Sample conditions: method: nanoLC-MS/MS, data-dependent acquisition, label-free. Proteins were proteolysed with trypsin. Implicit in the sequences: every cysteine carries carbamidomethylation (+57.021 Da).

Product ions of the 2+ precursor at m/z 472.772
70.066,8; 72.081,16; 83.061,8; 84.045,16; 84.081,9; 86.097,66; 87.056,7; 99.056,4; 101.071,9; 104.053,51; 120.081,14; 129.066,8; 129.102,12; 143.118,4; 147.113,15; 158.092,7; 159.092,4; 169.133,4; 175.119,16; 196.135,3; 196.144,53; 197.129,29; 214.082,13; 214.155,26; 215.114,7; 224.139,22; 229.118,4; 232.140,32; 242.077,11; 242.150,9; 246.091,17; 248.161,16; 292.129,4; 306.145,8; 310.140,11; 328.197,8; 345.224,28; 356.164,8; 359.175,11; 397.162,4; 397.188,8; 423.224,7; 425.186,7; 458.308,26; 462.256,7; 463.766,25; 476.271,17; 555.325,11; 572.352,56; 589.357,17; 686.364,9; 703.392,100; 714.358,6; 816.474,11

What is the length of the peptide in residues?
The peptide has 8 residues.

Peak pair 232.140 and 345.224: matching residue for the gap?
Peak-to-peak difference 113.084; matches leucine or isoleucine (L/I), residue mass 113.084.

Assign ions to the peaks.
175.119 (y1), 232.140 (y2), 345.224 (y3), 458.308 (y4), 572.352 (y5), 703.392 (y6), 816.474 (y7), 242.150 (b2), 158.092 (y1-NH3), 215.114 (y2-NH3), 328.197 (y3-NH3), 555.325 (y5-NH3), 686.364 (y6-NH3), 224.139 (b2-H2O), 356.164 (b3-NH3), 101.071 (a1), 214.155 (a2), 463.766 (parent-H2O 2+), 246.091 (int(MN)), 359.175 (int(LMN)), 84.045 (immonium Q-NH3), 86.097 (immonium L/I), 87.056 (immonium N), 104.053 (immonium M)

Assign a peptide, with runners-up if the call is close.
{"QLMNLLGR": 0.99}

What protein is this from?
RCG31965 (Mup5, A6KDY3), residues 134 to 141.